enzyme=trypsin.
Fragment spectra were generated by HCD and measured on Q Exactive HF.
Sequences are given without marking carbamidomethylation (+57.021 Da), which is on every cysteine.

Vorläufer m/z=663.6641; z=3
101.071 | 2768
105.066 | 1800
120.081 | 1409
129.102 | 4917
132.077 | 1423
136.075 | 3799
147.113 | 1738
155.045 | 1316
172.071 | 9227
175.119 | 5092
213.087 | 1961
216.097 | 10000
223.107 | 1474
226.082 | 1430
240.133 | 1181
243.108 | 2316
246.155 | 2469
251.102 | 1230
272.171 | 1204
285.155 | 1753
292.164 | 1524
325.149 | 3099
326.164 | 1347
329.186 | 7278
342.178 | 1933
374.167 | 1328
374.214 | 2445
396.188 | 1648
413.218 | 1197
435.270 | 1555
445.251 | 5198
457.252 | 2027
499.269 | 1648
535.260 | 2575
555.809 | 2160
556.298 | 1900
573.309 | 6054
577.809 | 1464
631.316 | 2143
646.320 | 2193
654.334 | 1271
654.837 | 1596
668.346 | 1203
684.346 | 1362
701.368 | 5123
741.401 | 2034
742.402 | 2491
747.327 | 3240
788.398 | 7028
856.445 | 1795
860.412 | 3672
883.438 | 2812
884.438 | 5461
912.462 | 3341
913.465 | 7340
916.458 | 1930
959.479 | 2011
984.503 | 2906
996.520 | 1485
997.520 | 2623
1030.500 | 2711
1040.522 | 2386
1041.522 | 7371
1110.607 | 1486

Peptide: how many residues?
Number of residues: 17.

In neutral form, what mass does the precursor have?
The calculation (m/z − 1.00728) × 3 returns 1987.970 Da.

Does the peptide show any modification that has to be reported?
No reportable modification.

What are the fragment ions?
913.465 y16^2, 788.398 y7, 573.309 y5, 445.251 y4, 701.368 y6, 175.119 y1, 136.075 imm(Y), 860.412 b7, 747.327 b6, 101.071 imm(Q), 1030.500 y9, 246.155 y2, 374.214 y3, 959.479 b8, 342.178 int. VNQ, 916.458 y8, 292.164 b2, 684.346 y6-NH3, 374.167 b6^2

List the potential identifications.
YKENPDIVNQSQQAQAR
Certainty: almost certain